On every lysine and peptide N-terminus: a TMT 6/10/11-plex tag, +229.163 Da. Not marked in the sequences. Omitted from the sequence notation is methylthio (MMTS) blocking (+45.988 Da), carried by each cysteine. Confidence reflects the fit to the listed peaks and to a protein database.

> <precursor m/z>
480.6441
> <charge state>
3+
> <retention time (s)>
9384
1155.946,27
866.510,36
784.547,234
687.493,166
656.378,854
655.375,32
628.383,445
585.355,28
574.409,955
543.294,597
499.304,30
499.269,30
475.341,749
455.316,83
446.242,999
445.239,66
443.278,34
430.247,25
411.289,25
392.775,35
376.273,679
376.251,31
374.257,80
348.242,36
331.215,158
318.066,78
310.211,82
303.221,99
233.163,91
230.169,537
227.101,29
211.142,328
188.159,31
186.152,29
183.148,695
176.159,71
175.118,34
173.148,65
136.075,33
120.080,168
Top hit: TDPIPIVVK (confident, 99%)
Elemental formula: C62[13C]8H120N12[15N]2O17
Cleavages seen: 8 of 8
Observed mass: 1438.910 Da
Residues whose order the peaks leave open: none
Annotation: internal PI-CO (183.148), internal PI (211.142), tag ion (230.169), a1 (303.221), internal PIV (310.211), b1 (331.215), y1 (376.273), y5(2+) (392.775), b2 (446.242), y2 (475.341), b3 (543.294), y3 (574.409), a4 (628.383), b4 (656.378), y4 (687.493), y5 (784.547), b6 (866.510)

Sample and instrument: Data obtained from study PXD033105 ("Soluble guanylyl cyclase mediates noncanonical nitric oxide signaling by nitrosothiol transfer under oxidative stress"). Species in the dataset: Mus musculus and Rattus norvegicus. The study asks how soluble guanylyl cyclase (GC1) alpha subunit transfers nitrosothiols to other proteins (transnitrosation) under oxidative stress, including to oxidized thioredoxin 1 and RhoA. Cysteine S-nitrosation targets were identified by TMT-labelled quantitative proteomics with biotin-switch enrichment of modified peptides. Proteolysis was carried out with trypsin. The peptides were measured on Q Exactive HF.